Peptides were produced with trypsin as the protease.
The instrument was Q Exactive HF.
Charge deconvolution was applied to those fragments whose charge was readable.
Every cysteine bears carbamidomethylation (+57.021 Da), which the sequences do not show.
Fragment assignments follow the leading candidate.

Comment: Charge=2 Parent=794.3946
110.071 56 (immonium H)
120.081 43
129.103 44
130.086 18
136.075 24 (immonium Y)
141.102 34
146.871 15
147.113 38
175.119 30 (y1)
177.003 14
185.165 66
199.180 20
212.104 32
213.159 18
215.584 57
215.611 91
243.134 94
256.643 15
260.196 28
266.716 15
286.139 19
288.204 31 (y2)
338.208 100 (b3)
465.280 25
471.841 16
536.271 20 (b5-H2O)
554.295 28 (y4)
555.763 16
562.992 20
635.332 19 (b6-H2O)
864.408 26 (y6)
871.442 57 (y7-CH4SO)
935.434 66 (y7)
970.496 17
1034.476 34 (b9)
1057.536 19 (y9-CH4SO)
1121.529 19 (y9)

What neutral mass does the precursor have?
1586.775 Da, which is the difference m/z − 1.00728 multiplied by 2.

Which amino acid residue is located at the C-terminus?
Arginine [R].

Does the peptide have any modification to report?
Yes, the following: cyclisation to pyroglutamate on the N-terminus and oxidation on M9.

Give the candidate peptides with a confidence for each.
* (-17.03)-QLLESVAYM(+15.99)HELR	near certain, 99%

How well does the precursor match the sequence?
The computed m/z is 794.3954; the error is therefore -1.0 ppm.

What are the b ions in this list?
b3 and b9.

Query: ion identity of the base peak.
At m/z 338.208 the ion is b3, which denotes the first 3 residues (QLL), charge 1+.